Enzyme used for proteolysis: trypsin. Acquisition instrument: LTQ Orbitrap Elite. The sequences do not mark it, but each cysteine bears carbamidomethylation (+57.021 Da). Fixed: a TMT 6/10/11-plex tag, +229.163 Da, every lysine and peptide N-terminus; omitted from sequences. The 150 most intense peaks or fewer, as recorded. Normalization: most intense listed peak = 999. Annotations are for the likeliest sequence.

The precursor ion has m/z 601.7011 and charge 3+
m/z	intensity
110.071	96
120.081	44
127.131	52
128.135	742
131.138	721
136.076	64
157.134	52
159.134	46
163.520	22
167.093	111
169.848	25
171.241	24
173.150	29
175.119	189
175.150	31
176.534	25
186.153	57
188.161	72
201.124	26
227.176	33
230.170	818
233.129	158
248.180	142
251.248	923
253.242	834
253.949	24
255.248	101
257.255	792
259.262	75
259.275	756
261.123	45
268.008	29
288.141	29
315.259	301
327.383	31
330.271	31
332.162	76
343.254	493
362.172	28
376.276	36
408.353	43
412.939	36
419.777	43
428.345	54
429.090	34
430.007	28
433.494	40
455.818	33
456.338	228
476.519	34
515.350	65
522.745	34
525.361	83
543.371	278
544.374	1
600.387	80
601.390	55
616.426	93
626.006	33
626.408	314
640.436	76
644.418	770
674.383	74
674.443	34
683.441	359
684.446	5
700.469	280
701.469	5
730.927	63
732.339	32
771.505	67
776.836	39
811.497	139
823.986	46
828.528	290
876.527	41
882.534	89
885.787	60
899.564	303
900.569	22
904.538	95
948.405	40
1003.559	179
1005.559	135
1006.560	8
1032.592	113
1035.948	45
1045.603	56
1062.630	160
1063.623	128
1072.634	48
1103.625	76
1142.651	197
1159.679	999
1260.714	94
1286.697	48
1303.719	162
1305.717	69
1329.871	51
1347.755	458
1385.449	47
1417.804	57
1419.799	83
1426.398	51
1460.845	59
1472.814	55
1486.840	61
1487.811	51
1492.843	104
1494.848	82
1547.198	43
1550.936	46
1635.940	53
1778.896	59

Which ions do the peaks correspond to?
127.131  tag reporter
128.135  tag reporter
131.138  tag reporter
136.076  imm Y
175.119  y1
201.124  int IS
230.170  tag ion
233.129  int PY-28
261.123  int PY
315.259  a1
332.162  int PYA
343.254  b1
362.172  int TPY
428.345  a2
456.338  b2
515.350  y2-17
525.361  b3-18
543.371  b3
544.374  b3 iso1
616.426  a4
626.408  b4-18
644.418  b4
674.383  y11^2+
683.441  y4-17
684.446  y4-17 iso1
700.469  y4
701.469  y4 iso1
730.927  y12^2+
771.505  y5
811.497  y6-17
828.528  y6
882.534  y7-17
899.564  y7
900.569  y7 iso1
904.538  b6
1032.592  b8
1045.603  y8-17
1062.630  y8
1103.625  b9
1142.651  y9-17
1159.679  y9
1260.714  y10
1347.755  y11
1460.845  y12

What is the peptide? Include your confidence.
LISTPYAGAPAKR [very strong, 99%]